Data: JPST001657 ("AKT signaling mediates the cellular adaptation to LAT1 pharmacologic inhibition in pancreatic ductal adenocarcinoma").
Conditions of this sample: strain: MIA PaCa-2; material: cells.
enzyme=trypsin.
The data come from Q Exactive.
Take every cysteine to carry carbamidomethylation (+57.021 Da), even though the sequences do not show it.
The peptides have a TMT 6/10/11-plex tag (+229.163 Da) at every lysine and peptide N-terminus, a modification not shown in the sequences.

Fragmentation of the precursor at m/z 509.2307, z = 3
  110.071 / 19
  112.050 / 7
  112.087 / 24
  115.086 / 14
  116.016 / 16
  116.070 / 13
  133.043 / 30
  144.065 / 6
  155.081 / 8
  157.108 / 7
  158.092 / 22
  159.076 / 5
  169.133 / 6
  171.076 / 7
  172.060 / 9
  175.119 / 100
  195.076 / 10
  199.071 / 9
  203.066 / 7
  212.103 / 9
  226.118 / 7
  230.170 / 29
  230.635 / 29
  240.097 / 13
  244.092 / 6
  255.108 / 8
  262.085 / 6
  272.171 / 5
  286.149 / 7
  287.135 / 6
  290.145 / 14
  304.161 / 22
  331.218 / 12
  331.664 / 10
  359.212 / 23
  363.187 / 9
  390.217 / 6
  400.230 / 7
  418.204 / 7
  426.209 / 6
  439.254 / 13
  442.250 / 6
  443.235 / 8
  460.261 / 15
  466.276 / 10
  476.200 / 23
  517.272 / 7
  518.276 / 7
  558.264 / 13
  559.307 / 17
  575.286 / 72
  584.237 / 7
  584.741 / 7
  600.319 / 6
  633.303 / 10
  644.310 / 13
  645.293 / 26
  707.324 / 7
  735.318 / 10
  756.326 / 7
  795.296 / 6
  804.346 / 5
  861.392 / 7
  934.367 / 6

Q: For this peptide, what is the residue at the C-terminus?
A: Arginine [R].

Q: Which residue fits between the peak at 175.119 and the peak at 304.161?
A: Spacing 129.042 -> glutamate (E), residue mass 129.043.

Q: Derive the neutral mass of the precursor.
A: Neutral mass: 1524.670 Da; formula: (m/z − 1.00728) × 3.

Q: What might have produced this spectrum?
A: ETN(+0.98)CESDRER
How sure: confident, 98%

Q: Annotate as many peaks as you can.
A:
175.119,y1
575.286,b3
133.043,imm(C(cam))
230.635,y3(2+)
230.170,cleaved tag
645.293,y5-NH3
112.087,imm(R-NH3)
476.200,y7(2+)
359.212,b1
304.161,y2
158.092,y1-NH3
460.261,b2
644.310,y5-H2O
558.264,b3-NH3
331.218,a1
735.318,b4
331.664,y5(2+)
443.235,y3-NH3
584.741,y9(2+) isotope
707.324,a4
584.237,y9(2+)
203.066,SD internal
157.108,y1-H2O
286.149,y2-H2O
934.367,b6-NH3
442.250,b2-H2O
287.135,y2-NH3